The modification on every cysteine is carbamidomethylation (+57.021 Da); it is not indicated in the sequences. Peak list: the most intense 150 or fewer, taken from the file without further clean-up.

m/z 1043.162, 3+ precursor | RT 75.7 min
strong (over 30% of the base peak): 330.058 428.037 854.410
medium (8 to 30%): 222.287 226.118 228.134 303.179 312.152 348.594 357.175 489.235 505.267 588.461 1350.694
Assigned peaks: 303.179 y2 +QR, 489.235 y4 +GE, 854.410 y7 +HVE, 1350.694 y12, 228.134 b2 +LN, 357.175 b3 +E
Interpretation: LNEAQQVMEMFGDHFGLNIVHVEGEQR 0.60 or anything else 0.40
Observed mass: 3126.464 Da

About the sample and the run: Digest: trypsin.